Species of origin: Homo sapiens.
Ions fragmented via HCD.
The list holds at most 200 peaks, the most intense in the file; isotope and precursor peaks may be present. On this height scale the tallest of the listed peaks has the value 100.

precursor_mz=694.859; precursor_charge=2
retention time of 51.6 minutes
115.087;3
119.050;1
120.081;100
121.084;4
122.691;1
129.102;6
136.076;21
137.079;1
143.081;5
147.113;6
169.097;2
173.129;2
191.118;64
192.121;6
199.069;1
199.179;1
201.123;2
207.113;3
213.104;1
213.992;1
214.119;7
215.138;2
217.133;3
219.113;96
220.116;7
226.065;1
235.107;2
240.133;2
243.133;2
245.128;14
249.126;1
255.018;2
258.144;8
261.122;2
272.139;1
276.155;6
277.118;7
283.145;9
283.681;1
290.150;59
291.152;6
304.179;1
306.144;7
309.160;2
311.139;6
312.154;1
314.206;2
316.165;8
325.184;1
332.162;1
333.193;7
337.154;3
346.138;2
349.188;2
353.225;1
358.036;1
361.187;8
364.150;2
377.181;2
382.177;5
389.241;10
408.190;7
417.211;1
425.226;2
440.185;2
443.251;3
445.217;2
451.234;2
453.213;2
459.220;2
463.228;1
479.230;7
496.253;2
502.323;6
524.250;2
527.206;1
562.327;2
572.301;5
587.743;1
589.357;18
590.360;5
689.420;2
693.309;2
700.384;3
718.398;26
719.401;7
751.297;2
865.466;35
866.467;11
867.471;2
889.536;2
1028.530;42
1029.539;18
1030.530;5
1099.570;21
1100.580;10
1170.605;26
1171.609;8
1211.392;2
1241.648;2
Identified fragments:
- 147.113: y1 +K
- 276.155: y2 +E
- 389.241: y3 +L
- 502.323: y4 +L
- 589.357: y5 +S
- 718.398: y6 +E
- 865.466: y7 +F
- 1028.530: y8 +Y
- 1099.570: y9 +A
- 1170.605: y10 +A
- 1241.648: y11 +A
- 219.113: b2 +FA
- 290.150: b3 +A
- 361.187: b4 +A
- 524.250: b5 +Y
- 129.102: y1-18
- 258.144: y2-18
- 700.384: y6-18
- 272.139: b3-18
- 191.118: a2
- 333.193: a4
- 496.253: a5
- 115.087: AA-28 internal
- 143.081: AA internal
- 173.129: SL-28 internal
- 201.123: SL internal
- 207.113: AY-28 internal
- 214.119: AAA internal
- 215.138: LE-28 internal
- 235.107: AY internal
- 243.133: LE internal
- 277.118: FE internal
- 283.145: YF-28 internal
- 306.144: AAY internal
- 311.139: YF internal
- 314.206: SLL internal
- 346.138: FES-18 internal
- 364.150: FES internal
- 377.181: AAAY internal
- 382.177: AYF internal
- 440.185: YFE internal
- 443.251: ESLL internal
- 453.213: AAYF internal
- 120.081: imm(F)
- 136.076: imm(Y)
- 121.084: imm(F) M+1
- 137.079: imm(Y) M+1
- 192.121: a2 M+1
- 220.116: b2 M+1
- 291.152: b3 M+1
- 590.360: y5 M+1
- 719.401: y6 M+1
- 866.467: y7 M+1
- 867.471: y7 M+2
- 1029.539: y8 M+1
- 1100.580: y9 M+1
- 1171.609: y10 M+1
Putative peptide: FAAAYFESLLEK
P(correct): 0.99
Theoretical neutral mass: 1387.7024 Da
Explained intensity: 88%
Protein's organism: Homo sapiens
Order not fixed by the main ion series: none